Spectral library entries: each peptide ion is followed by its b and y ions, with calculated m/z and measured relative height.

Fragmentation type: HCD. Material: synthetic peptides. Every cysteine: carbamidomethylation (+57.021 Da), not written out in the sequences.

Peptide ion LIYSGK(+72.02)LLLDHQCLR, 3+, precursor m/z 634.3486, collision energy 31
m_z = 175.119 height = 100 ion = y1+
m_z = 227.175 height = 78 ion = b2+
m_z = 288.203 height = 9 ion = y2+
m_z = 390.239 height = 8 ion = b3+
m_z = 424.250 height = 5 ion = b7++
m_z = 477.271 height = 2 ion = b4+
m_z = 537.334 height = 1 ion = b9++
m_z = 576.292 height = 13 ion = y4+
m_z = 712.888 height = 18 ion = y11++
m_z = 734.408 height = 2 ion = b6+
m_z = 756.404 height = 3 ion = y12++
m_z = 828.378 height = 3 ion = y6+
m_z = 847.492 height = 1 ion = b7+
m_z = 960.576 height = 2 ion = b8+
m_z = 1054.546 height = 2 ion = y8+
m_z = 1073.661 height = 2 ion = b9+
m_z = 1424.768 height = 2 ion = y11+

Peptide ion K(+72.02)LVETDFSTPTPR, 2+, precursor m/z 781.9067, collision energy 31
m_z = 175.119 height = 93 ion = y1+
m_z = 272.172 height = 78 ion = y2+
m_z = 314.207 height = 49 ion = b2+
m_z = 329.680 height = 2 ion = y6++
m_z = 373.219 height = 23 ion = y3+
m_z = 413.276 height = 30 ion = b3+
m_z = 470.272 height = 29 ion = y4+
m_z = 571.320 height = 12 ion = y5+
m_z = 595.801 height = 3 ion = b10++
m_z = 625.307 height = 13 ion = y11++
m_z = 646.324 height = 8 ion = b11++
m_z = 658.352 height = 17 ion = y6+
m_z = 805.420 height = 18 ion = y7+
m_z = 920.447 height = 36 ion = y8+
m_z = 992.494 height = 23 ion = b8+
m_z = 1021.495 height = 100 ion = y9+
m_z = 1093.541 height = 5 ion = b9+
m_z = 1150.537 height = 50 ion = y10+
m_z = 1190.594 height = 2 ion = b10+
m_z = 1249.606 height = 65 ion = y11+
m_z = 1362.690 height = 11 ion = y12+

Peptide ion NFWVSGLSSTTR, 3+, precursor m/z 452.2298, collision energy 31
m_z = 175.119 height = 80 ion = y1+
m_z = 189.111 height = 5 ion = y3++
m_z = 232.627 height = 1 ion = y4++
m_z = 262.119 height = 20 ion = b2+
m_z = 276.167 height = 19 ion = y2+
m_z = 332.685 height = 1 ion = y6++
m_z = 361.196 height = 2 ion = y7++
m_z = 377.214 height = 41 ion = y3+
m_z = 448.198 height = 25 ion = b3+
m_z = 454.246 height = 1 ion = y9++
m_z = 464.246 height = 59 ion = y4+
m_z = 547.266 height = 9 ion = b4+
m_z = 551.278 height = 100 ion = y5+
m_z = 634.298 height = 3 ion = b5+
m_z = 664.362 height = 3 ion = y6+
m_z = 691.320 height = 8 ion = b6+
m_z = 721.384 height = 5 ion = y7+
m_z = 804.404 height = 6 ion = b7+
m_z = 808.416 height = 16 ion = y8+
m_z = 891.436 height = 1 ion = b8+
m_z = 907.484 height = 1 ion = y9+

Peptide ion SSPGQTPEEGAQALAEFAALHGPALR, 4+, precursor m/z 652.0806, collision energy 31
m_z = 175.119 height = 24 ion = y1+
m_z = 255.157 height = 33 ion = y7+++
m_z = 288.203 height = 6 ion = y2+
m_z = 329.146 height = 6 ion = b4+
m_z = 417.751 height = 20 ion = y8++
m_z = 456.293 height = 10 ion = y4+
m_z = 457.204 height = 11 ion = b5+
m_z = 513.314 height = 45 ion = y5+
m_z = 526.804 height = 64 ion = y10++
m_z = 558.252 height = 18 ion = b6+
m_z = 591.325 height = 26 ion = y11++
m_z = 626.844 height = 100 ion = y12++
m_z = 650.373 height = 44 ion = y6+
m_z = 683.357 height = 23 ion = y20+++
m_z = 683.385 height = 16 ion = y13++
m_z = 718.904 height = 44 ion = y14++
m_z = 763.457 height = 25 ion = y7+
m_z = 782.933 height = 67 ion = y15++
m_z = 784.347 height = 2 ion = b8+
m_z = 834.494 height = 4 ion = y8+
m_z = 846.963 height = 10 ion = y17++
m_z = 905.532 height = 14 ion = y9+
m_z = 911.484 height = 9 ion = y18++
m_z = 970.411 height = 15 ion = b10+
m_z = 1041.448 height = 3 ion = b11+
m_z = 1181.643 height = 11 ion = y11+

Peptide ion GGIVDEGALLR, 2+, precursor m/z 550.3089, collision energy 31
m_z = 115.050 height = 2 ion = b2+
m_z = 175.119 height = 22 ion = y1+
m_z = 228.134 height = 70 ion = b3+
m_z = 288.203 height = 6 ion = y2+
m_z = 327.203 height = 6 ion = b4+
m_z = 387.211 height = 1 ion = y7++
m_z = 401.287 height = 5 ion = y3+
m_z = 436.745 height = 2 ion = y8++
m_z = 442.230 height = 2 ion = b5+
m_z = 493.287 height = 1 ion = y9++
m_z = 529.346 height = 38 ion = y5+
m_z = 571.272 height = 1 ion = b6+
m_z = 658.388 height = 50 ion = y6+
m_z = 699.331 height = 1 ion = b8+
m_z = 773.415 height = 100 ion = y7+
m_z = 812.415 height = 1 ion = b9+
m_z = 872.484 height = 53 ion = y8+
m_z = 985.568 height = 1 ion = y9+

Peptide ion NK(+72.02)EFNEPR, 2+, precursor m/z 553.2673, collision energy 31
m_z = 175.119 height = 62 ion = y1+
m_z = 272.172 height = 79 ion = y2+
m_z = 315.166 height = 62 ion = b2+
m_z = 401.214 height = 15 ion = y3+
m_z = 444.209 height = 19 ion = b3+
m_z = 496.246 height = 8 ion = y7++
m_z = 515.257 height = 30 ion = y4+
m_z = 591.277 height = 5 ion = b4+
m_z = 662.326 height = 59 ion = y5+
m_z = 791.368 height = 100 ion = y6+
m_z = 991.484 height = 7 ion = y7+

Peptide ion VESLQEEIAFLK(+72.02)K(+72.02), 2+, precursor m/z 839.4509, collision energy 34
m_z = 219.134 height = 8 ion = y1+
m_z = 229.118 height = 100 ion = b2+
m_z = 316.150 height = 76 ion = b3+
m_z = 429.234 height = 8 ion = b4+
m_z = 557.293 height = 8 ion = b5+
m_z = 928.462 height = 8 ion = b8+
m_z = 992.566 height = 39 ion = y7+
m_z = 1121.609 height = 68 ion = y8+
m_z = 1249.667 height = 40 ion = y9+
m_z = 1362.751 height = 9 ion = y10+
m_z = 1449.784 height = 23 ion = y11+

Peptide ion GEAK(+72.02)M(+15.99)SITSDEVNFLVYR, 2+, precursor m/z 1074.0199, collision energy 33
m_z = 175.119 height = 100 ion = y1+
m_z = 187.071 height = 38 ion = b2+
m_z = 258.108 height = 88 ion = b3+
m_z = 338.182 height = 34 ion = y2+
m_z = 811.446 height = 21 ion = y6+
m_z = 1241.616 height = 41 ion = y10+
m_z = 1342.664 height = 88 ion = y11+
m_z = 1455.748 height = 32 ion = y12+
m_z = 1542.780 height = 49 ion = y13+

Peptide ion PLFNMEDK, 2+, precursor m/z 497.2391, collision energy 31
m_z = 147.113 height = 57 ion = y1+
m_z = 211.144 height = 55 ion = b2+
m_z = 262.140 height = 88 ion = y2+
m_z = 358.213 height = 7 ion = b3+
m_z = 391.182 height = 4 ion = y3+
m_z = 448.713 height = 1 ion = y7++
m_z = 472.255 height = 8 ion = b4+
m_z = 522.223 height = 26 ion = y4+
m_z = 603.296 height = 10 ion = b5+
m_z = 636.266 height = 20 ion = y5+
m_z = 732.339 height = 1 ion = b6+
m_z = 783.334 height = 100 ion = y6+
m_z = 896.418 height = 40 ion = y7+

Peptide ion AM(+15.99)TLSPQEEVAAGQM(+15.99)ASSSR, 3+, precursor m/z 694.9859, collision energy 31
m_z = 175.119 height = 100 ion = y1+
m_z = 219.080 height = 5 ion = b2+
m_z = 262.151 height = 4 ion = y2+
m_z = 320.127 height = 6 ion = b3+
m_z = 349.183 height = 10 ion = y3+
m_z = 391.677 height = 13 ion = y7++
m_z = 420.187 height = 7 ion = y8++
m_z = 433.212 height = 8 ion = b4+
m_z = 436.215 height = 10 ion = y4+
m_z = 455.706 height = 7 ion = y9++
m_z = 491.225 height = 8 ion = y10++
m_z = 507.252 height = 21 ion = y5+
m_z = 520.244 height = 16 ion = b5+
m_z = 605.280 height = 2 ion = y12++
m_z = 617.296 height = 2 ion = b6+
m_z = 745.355 height = 4 ion = b7+
m_z = 782.346 height = 15 ion = y7+
m_z = 782.357 height = 15 ion = y15++
m_z = 825.873 height = 2 ion = y16++
m_z = 839.368 height = 24 ion = y8+
m_z = 874.398 height = 1 ion = b8+
m_z = 882.415 height = 1 ion = y17++
m_z = 910.405 height = 25 ion = y9+
m_z = 981.442 height = 20 ion = y10+
m_z = 1003.440 height = 7 ion = b9+
m_z = 1080.510 height = 4 ion = y11+
m_z = 1209.553 height = 4 ion = y12+
m_z = 1244.583 height = 1 ion = b12+
m_z = 1338.595 height = 1 ion = y13+
m_z = 1563.707 height = 1 ion = y15+

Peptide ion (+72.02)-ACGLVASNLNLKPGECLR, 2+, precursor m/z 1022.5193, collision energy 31
m_z = 144.066 height = 5 ion = b1+
m_z = 175.119 height = 99 ion = y1+
m_z = 288.203 height = 100 ion = y2+
m_z = 361.118 height = 27 ion = b3+
m_z = 448.234 height = 14 ion = y3+
m_z = 474.202 height = 3 ion = b4+
m_z = 577.276 height = 2 ion = y4+
m_z = 731.339 height = 10 ion = b7+
m_z = 731.350 height = 10 ion = y6+
m_z = 798.906 height = 4 ion = b15++
m_z = 859.445 height = 5 ion = y7+
m_z = 870.975 height = 31 ion = y16++
m_z = 972.530 height = 12 ion = y8+
m_z = 1185.593 height = 14 ion = b11+

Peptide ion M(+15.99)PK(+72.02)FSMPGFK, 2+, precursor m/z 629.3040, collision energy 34
m_z = 147.113 height = 50 ion = y1+
m_z = 245.095 height = 7 ion = b2+
m_z = 294.181 height = 14 ion = y2+
m_z = 351.203 height = 10 ion = y3+
m_z = 445.212 height = 14 ion = b3+
m_z = 448.255 height = 100 ion = y4+
m_z = 555.786 height = 38 ion = y9++
m_z = 579.296 height = 9 ion = y5+
m_z = 666.328 height = 30 ion = y6+
m_z = 813.396 height = 55 ion = y7+
m_z = 1013.512 height = 30 ion = y8+
m_z = 1110.565 height = 12 ion = y9+

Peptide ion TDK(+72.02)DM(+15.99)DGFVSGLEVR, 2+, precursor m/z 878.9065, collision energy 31
m_z = 175.119 height = 100 ion = y1+
m_z = 274.187 height = 40 ion = y2+
m_z = 403.230 height = 28 ion = y3+
m_z = 417.198 height = 60 ion = b3+
m_z = 482.267 height = 4 ion = y9++
m_z = 532.225 height = 26 ion = b4+
m_z = 539.780 height = 16 ion = y10++
m_z = 573.336 height = 67 ion = y5+
m_z = 660.367 height = 99 ion = y6+
m_z = 679.260 height = 1 ion = b5+
m_z = 759.436 height = 62 ion = y7+
m_z = 794.287 height = 11 ion = b6+
m_z = 828.383 height = 7 ion = y14++
m_z = 906.504 height = 7 ion = y8+
m_z = 963.526 height = 34 ion = y9+
m_z = 1078.553 height = 54 ion = y10+
m_z = 1097.446 height = 4 ion = b9+
m_z = 1225.588 height = 4 ion = y11+
m_z = 1340.615 height = 26 ion = y12+
m_z = 1354.583 height = 3 ion = b12+
m_z = 1540.731 height = 3 ion = y13+